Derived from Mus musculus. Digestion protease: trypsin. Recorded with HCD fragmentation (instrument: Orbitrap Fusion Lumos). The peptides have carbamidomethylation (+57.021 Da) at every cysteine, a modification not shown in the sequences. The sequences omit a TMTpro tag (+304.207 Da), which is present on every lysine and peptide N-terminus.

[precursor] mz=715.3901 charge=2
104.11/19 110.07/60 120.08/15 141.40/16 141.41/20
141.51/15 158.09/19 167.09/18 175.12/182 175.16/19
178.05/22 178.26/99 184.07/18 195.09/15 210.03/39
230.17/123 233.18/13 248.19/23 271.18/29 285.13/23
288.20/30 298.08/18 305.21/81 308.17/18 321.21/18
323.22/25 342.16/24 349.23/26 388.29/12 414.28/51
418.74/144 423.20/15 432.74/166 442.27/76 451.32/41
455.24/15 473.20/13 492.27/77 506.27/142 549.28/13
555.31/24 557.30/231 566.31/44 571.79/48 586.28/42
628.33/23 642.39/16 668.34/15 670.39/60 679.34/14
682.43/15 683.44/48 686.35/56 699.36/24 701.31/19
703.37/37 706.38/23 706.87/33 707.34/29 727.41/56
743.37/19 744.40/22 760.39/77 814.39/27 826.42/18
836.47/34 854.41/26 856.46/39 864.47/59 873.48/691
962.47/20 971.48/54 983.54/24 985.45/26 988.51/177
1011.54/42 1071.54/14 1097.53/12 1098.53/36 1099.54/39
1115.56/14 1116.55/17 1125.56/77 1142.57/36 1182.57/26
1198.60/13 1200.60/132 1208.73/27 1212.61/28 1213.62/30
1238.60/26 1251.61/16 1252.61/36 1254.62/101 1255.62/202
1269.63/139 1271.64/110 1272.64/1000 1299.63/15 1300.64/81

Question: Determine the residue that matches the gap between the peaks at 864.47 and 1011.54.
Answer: Taking the difference yields 147.07, in agreement with phenylalanine (F), residue mass 147.07.

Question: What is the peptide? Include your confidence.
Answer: HDLGHFMLR
Posterior probability: 99%

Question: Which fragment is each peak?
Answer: 110.07 -> imm H, 120.08 -> imm F, 158.09 -> y1-NH3, 167.09 -> int GH-CO, 175.12 -> y1, 195.09 -> int GH, 271.18 -> y2-NH3, 285.13 -> int HF, 288.20 -> y2, 305.21 -> whole tag, 308.17 -> int LGH, 342.16 -> int GHF, 414.28 -> a1, 423.20 -> int DLGH, 432.74 -> b5 2+, 442.27 -> b1, 455.24 -> int LGHF, 473.20 -> int GHFM, 506.27 -> b6 2+, 549.28 -> y4-NH3, 557.30 -> b2, 566.31 -> y4, 571.79 -> b7 2+, 628.33 -> b8 2+, 642.39 -> a3, 670.39 -> b3, 686.35 -> y5-NH3, 703.37 -> y5, 706.38 -> p-H2O 2+, 706.87 -> p-NH3 2+, 727.41 -> b4, 743.37 -> y6-NH3, 760.39 -> y6, 836.47 -> a5, 856.46 -> y7-NH3, 864.47 -> b5, 873.48 -> y7, 971.48 -> y8-NH3, 983.54 -> a6, 988.51 -> y8, 1011.54 -> b6, 1142.57 -> b7

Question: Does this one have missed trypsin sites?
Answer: No missed sites.

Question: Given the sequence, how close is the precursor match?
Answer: The theoretical m/z is 715.3883, which gives an error of +2.5 ppm.